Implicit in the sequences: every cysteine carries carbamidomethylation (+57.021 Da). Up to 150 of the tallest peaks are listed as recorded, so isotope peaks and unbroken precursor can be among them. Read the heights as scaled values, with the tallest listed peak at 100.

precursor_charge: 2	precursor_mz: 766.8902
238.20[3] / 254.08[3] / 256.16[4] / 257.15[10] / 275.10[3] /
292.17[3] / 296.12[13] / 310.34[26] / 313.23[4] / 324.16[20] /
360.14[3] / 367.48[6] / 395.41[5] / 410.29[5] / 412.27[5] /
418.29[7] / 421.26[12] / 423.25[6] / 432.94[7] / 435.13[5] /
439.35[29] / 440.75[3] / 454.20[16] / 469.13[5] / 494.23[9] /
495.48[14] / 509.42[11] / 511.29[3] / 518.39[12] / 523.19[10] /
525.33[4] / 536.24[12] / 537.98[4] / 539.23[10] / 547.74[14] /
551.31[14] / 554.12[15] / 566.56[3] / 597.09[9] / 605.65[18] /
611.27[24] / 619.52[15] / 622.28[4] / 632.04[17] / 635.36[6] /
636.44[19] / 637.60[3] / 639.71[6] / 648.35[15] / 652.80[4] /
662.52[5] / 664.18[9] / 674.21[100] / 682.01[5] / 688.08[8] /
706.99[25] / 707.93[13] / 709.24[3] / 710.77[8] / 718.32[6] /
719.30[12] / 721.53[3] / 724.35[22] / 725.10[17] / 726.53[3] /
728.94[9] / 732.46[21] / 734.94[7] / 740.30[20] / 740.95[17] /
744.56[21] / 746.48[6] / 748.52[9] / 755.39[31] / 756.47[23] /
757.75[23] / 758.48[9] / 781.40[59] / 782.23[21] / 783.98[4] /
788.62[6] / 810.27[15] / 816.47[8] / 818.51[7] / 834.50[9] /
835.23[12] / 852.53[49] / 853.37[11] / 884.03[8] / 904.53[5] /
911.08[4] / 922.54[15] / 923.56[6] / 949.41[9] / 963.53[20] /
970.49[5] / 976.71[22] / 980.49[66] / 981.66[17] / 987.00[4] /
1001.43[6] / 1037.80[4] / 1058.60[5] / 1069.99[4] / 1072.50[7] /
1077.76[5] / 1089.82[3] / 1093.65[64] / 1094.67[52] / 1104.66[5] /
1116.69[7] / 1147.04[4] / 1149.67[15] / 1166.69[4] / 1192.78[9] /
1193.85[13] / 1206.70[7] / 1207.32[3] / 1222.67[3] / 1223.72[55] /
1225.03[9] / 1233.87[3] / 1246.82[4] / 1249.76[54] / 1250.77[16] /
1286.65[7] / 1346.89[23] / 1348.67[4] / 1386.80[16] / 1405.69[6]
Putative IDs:
* WPGVLQAGLGDEYK (very high, 99%)
PTMs: none | Formula: C71H105N17O21 | Mass error: -0.8 ppm | Explained intensity: 44% | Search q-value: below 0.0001 | Protein: Arylesterase (B2M23_19330, A0AAC9W4W8) | Organism: Eubacterium limosum
Ions assigned: y2+ 310.34; y3+ 439.35; y5+ 611.27; y6+ 724.35; y7+ 781.40; y8+ 852.53; y9+ 980.49; y10+ 1093.65; y11+ 1192.78; y11++ 597.09; y12+ 1249.76; y13+ 1346.89; y13++ 674.21; b9+ 922.54; b12+ 1223.72; b13+ 1386.80; y3-H2O+ 421.26; y8-H2O+ 834.50; y9-NH3+ 963.53; b9-H2O+ 904.53; b12-NH3+ 1206.70; a2+ 256.16; a3+ 313.23; a4+ 412.27; a5+ 525.33; y7+ isotope 782.23; y8+ isotope 853.37; b9+ isotope 923.56; y9+ isotope 981.66; y12+ isotope 1250.77

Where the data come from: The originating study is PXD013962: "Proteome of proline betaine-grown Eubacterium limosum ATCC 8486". The biological source of the sample is Eubacterium limosum. Sample details: strain: ATCC 8486; material: cells; medium: defined medium with 50 mM proline betaine; treatment: growth substrate proline betaine. Protein digestion was performed with trypsin. Recorded on Orbitrap Fusion. Low-resolution MS/MS; allow 0.5 m/z on fragment masses.